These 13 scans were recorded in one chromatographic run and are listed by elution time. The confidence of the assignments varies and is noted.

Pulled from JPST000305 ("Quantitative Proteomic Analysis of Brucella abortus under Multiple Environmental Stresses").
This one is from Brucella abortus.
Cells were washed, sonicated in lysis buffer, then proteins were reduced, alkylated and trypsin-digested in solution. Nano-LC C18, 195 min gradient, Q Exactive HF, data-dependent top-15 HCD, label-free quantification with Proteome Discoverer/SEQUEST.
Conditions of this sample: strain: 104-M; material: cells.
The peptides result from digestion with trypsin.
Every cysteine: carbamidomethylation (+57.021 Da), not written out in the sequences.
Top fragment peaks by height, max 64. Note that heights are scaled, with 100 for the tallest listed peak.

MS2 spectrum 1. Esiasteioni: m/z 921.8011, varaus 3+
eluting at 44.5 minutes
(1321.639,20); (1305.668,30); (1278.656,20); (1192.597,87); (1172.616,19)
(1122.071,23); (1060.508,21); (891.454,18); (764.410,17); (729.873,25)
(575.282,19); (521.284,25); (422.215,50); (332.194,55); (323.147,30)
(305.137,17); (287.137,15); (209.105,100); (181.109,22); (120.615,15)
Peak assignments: a2 at 181.109 | b2 at 209.105 | b3-H2O at 305.137 | b3 at 323.147 | y3 at 332.194 | b4 at 422.215 | b5 at 521.284 | y5 at 575.282 | y22 2+ at 1122.071 | y11 at 1192.597 | y12 at 1305.668 | b14 at 1321.639
Best match: HANVVSGEAGGITQHIGAYQVVQN(+0.98)GQK
Match probability: 0.90
Alternative assignments: none close
Formula: C118H187N37O40
Calculated monoisotopic mass: 2762.3736 Da
Protein match: Translation initiation factor IF-2 (infB, Q57AA0)
Precursor neutral mass: 2762.381 Da

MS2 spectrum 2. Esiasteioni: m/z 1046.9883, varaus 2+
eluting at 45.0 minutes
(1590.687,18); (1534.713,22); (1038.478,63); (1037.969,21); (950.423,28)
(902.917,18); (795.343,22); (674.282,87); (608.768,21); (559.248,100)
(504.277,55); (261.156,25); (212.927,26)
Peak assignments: y2 at 261.156 | y5 at 504.277 | b5 at 559.248 | b10 2+ at 608.768 | b6 at 674.282 | b13 2+ at 795.343 | b8 at 950.423 | prec-H2O 2+ at 1037.969 | prec-NH3 2+ at 1038.478 | y13 at 1534.713
Best match: TREGN(+0.98)DLYHEMIESGVNK
Match probability: 0.90
Alternative assignments: none close
Formula: C87H137N25O33S
Calculated monoisotopic mass: 2091.9531 Da
Protein match: ATP synthase subunit beta (atpD, Q57B88)
Precursor neutral mass: 2091.962 Da

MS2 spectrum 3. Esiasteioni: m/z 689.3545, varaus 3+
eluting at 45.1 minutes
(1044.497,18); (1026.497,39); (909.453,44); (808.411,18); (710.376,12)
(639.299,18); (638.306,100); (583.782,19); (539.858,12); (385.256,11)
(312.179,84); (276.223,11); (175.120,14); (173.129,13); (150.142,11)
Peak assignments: y1 at 175.120 | y2 at 312.179 | y5 at 638.306 | b7-H2O at 710.376 | y7 at 808.411 | y8 at 909.453 | b11-H2O at 1026.497 | b11 at 1044.497
Best match: GYHGVTIASASLTGLPNN(+0.98)HR
Match probability: 0.85
Alternative assignments: none close
Formula: C89H140N28O29
Calculated monoisotopic mass: 2065.0341 Da
Protein match: Aminotransferase, class III (BruAb1_0186, Q57FI7)
Precursor neutral mass: 2065.042 Da

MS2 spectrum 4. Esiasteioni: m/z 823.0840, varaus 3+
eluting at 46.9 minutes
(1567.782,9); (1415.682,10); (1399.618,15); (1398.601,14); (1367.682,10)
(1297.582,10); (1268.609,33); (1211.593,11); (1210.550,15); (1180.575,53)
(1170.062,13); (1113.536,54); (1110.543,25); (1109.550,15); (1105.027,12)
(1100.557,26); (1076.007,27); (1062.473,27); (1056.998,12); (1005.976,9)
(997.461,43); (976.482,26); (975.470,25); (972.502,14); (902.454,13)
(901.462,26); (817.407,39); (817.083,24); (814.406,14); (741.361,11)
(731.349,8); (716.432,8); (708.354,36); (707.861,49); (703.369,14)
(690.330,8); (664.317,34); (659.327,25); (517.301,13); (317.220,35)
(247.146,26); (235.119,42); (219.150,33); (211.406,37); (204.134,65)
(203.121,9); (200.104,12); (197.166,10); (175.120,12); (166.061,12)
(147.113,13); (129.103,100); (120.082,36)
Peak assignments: no assignments
Best match: unidentified
Precursor neutral mass: 2466.230 Da

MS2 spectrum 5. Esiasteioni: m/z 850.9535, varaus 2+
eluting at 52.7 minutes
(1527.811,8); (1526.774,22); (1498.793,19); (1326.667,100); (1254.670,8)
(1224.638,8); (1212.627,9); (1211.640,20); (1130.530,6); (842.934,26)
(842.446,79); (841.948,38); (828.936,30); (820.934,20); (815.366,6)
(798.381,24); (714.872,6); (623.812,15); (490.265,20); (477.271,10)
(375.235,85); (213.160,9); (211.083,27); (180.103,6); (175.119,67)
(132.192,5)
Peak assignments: y1 at 175.119 | b2 at 213.160 | y3 at 375.235 | b4 at 477.271 | y4 at 490.265 | prec-H2O 2+ at 841.948 | prec-NH3 2+ at 842.446 | b11 at 1211.640 | y11 at 1224.638 | b12 at 1326.667 | a14 at 1498.793 | b14 at 1526.774
Best match: LVLEVAQHLGEDTVR + a sodium ion in place of a proton (+21.982 Da) (site open)
Match probability: 0.40
Alternative assignments: none close
Precursor neutral mass: 1699.892 Da

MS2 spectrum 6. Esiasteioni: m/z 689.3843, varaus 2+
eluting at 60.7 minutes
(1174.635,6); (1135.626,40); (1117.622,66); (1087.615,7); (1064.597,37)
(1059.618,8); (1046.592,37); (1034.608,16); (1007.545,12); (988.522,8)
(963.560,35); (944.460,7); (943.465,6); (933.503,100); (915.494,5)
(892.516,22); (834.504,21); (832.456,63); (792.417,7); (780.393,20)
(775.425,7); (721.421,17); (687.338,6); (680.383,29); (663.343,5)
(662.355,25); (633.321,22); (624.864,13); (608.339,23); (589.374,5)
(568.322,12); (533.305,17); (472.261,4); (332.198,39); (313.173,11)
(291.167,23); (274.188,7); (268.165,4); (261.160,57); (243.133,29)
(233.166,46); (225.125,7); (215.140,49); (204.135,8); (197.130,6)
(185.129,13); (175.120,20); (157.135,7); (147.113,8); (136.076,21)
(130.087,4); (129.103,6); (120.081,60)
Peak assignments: no assignments
Best match: unknown
Precursor neutral mass: 1376.754 Da

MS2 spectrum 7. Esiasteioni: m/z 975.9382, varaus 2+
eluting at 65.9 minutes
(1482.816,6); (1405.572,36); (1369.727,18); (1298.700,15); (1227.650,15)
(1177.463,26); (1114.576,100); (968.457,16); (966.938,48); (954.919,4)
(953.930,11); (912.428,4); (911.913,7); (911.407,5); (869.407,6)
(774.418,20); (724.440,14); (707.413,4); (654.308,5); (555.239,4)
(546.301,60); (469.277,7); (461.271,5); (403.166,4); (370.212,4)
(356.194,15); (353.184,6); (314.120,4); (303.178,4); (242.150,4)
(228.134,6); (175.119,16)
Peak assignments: y1 at 175.119 | y2 at 303.178 | b3-H2O at 314.120 | b4 at 403.166 | y5 at 546.301 | y7 at 774.418 | prec-H2O 2+ at 966.938 | b11 at 1177.463 | b13 at 1405.572
Best match: EMAAFAQFGSDLDAATQR + a sodium ion in place of a proton (+21.982 Da) (site open)
Match probability: 0.40
Alternative assignments: none close
Precursor neutral mass: 1949.862 Da

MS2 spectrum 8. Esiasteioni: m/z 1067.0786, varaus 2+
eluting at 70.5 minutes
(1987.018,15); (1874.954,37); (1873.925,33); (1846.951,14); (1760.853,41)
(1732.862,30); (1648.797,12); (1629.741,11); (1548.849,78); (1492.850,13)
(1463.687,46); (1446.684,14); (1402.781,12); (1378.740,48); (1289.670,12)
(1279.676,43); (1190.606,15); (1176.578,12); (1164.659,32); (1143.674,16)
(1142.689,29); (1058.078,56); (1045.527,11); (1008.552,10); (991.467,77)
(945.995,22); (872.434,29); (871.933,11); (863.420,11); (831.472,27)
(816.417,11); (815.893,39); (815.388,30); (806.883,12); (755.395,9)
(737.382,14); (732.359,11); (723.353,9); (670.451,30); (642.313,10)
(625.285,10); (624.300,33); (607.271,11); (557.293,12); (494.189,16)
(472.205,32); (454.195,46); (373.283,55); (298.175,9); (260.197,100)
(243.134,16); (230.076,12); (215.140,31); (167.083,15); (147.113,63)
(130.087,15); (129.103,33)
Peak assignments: y1-H2O at 129.103 | y1-NH3 at 130.087 | y1 at 147.113 | a2 at 215.140 | int. ND at 230.076 | b2 at 243.134 | y2 at 260.197 | int. PSL at 298.175 | y3 at 373.283 | b4-H2O at 454.195 | b4 at 472.205 | b6-H2O at 624.300 | b6-NH3 at 625.285 | b6 at 642.313 | y6 at 670.451 | b7-H2O at 737.382 | b7 at 755.395 | y16 2+ at 831.472 | y18 2+ at 945.995 | b9 at 991.467 | prec-H2O 2+ at 1058.078 | y11 at 1142.689 | y12 at 1279.676 | y13 at 1378.740 | b14-NH3 at 1446.684 | b14 at 1463.687 | y15 at 1548.849 | b16-H2O at 1629.741 | a17 at 1732.862 | b17 at 1760.853 | b18 at 1873.925 | b19 at 1987.018
Best match: ELNDLGLVDGVTTNPSLILK, carrying a sodium ion in place of a proton (+21.982 Da) at an undetermined site
Match probability: 0.90
Alternative assignments: none close
Protein match: Probable transaldolase (tal, Q57B82)
Precursor neutral mass: 2132.143 Da

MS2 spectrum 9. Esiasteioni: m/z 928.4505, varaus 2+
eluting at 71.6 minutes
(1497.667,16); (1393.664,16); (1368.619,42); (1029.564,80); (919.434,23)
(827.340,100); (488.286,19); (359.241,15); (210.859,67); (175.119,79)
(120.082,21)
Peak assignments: immonium F at 120.082 | y1 at 175.119 | y3 at 359.241 | y4 at 488.286 | b7 at 827.340 | y9 at 1029.564 | b12 at 1368.619 | y12-NH3 at 1393.664 | b13 at 1497.667
Best match: MSINPFDEIAVEEAIR with a sodium ion in place of a proton (+21.982 Da) (unlocalised)
Match probability: 0.40
Alternative assignments: none close
Precursor neutral mass: 1854.886 Da

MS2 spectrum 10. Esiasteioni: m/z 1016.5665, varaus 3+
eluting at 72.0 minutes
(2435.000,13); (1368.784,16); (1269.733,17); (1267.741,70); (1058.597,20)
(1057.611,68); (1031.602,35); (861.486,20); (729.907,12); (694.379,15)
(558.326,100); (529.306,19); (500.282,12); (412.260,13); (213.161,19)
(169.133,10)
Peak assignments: b2 at 213.161 | y10 2+ at 529.306 | y5 at 558.326 | b16 2+ at 694.379 | b17 2+ at 729.907 | y8 at 861.486 | b12 at 1031.602 | y10 at 1057.611 | y12 at 1267.741 | y13 at 1368.784
Best match: VIIAGAGGAAHLPGMAAAM(+15.99)TPLPVFGVPVQSK via the M+3 peak
Match probability: 0.85
Alternative assignments: none close
Formula: C138H226N36O37S2
Calculated monoisotopic mass: 3043.6351 Da
Protein match: N5-carboxyaminoimidazole ribonucleotide mutase (purE, Q57BD7)
Precursor neutral mass: 3046.678 Da (M+3 peak)

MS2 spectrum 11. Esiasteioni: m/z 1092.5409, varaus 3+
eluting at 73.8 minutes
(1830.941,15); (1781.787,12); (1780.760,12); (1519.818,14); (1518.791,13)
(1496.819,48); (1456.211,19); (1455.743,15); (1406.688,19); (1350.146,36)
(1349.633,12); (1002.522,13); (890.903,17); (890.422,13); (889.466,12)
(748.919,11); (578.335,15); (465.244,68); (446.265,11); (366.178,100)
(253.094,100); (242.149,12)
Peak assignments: no assignments
Best match: unidentified
Precursor neutral mass: 3274.601 Da

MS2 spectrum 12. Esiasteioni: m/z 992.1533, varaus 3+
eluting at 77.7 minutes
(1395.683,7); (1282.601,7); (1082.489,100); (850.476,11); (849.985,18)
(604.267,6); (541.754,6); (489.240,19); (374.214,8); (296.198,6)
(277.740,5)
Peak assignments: y3 at 374.214 | y4 at 489.240 | y9 2+ at 541.754 | y5 at 604.267 | y9 at 1082.489 | y11 at 1282.601 | y12 at 1395.683
Best match: ETAESYLGETVTQAVITVPAYFN(+0.98)DAQR
Match probability: 0.60
Alternative assignments: none close
Precursor neutral mass: 2973.438 Da

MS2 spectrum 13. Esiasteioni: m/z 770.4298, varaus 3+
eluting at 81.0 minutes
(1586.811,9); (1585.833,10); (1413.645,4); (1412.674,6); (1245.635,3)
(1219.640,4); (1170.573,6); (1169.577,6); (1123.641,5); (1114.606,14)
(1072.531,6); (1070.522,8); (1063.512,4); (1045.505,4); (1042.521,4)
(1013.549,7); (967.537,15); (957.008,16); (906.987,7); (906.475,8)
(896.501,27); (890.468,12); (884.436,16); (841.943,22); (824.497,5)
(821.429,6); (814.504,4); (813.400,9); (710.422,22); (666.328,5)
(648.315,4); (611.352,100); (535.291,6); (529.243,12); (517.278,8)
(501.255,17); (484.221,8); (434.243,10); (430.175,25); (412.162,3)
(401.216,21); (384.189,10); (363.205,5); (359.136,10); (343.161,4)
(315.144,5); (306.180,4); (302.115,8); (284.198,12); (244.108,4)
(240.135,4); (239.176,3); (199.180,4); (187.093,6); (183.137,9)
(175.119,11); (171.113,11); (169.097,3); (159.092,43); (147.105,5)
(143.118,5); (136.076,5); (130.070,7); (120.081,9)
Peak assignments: immonium Y at 136.076 | a2 at 143.118 | b2 at 171.113 | b3 at 284.198 | y7 at 814.504 | y15 2+ at 821.429 | y17 2+ at 906.475 | y18 2+ at 957.008 | y19 2+ at 1013.549 | b13 at 1219.640
Best match: VALITGITGQDGAYLAELLLQK with a sodium ion in place of a proton (+21.982 Da); the site is not settled
Match probability: 0.40
Alternative assignments: none close
Precursor neutral mass: 2308.268 Da